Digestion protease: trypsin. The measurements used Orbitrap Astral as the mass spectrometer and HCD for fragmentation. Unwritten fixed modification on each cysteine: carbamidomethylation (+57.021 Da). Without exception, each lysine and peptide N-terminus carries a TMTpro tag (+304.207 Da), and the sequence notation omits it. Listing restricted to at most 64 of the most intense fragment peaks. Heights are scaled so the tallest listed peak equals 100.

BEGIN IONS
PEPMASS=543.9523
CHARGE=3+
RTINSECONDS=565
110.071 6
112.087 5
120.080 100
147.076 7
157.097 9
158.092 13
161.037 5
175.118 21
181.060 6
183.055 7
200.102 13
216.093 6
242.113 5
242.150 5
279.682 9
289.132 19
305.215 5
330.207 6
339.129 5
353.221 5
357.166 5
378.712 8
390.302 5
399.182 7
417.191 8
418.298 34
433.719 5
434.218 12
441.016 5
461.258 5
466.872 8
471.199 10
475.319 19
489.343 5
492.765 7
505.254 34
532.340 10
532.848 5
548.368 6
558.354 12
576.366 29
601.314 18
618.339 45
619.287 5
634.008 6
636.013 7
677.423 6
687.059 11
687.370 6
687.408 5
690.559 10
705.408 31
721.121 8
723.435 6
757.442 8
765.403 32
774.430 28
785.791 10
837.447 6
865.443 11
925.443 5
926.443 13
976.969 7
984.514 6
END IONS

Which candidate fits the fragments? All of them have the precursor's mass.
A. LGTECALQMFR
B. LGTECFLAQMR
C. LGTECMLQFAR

B

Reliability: very high, 99%
Peak assignments:
  175.118 y1
  434.218 y3
  505.254 y4
  618.339 y5
  765.403 y6
  925.443 y7
  418.298 b1
  475.319 b2
  576.366 b3
  705.408 b4
  865.443 b5
  158.092 y1-17
  289.132 y2-17
  417.191 y3-17
  601.314 y5-17
  558.354 b3-18
  390.302 a1
  548.368 a3
  837.447 a5
  200.102 internal-AQ
  112.087 Imm-R-17
  120.080 Imm-F
  305.215 tag ion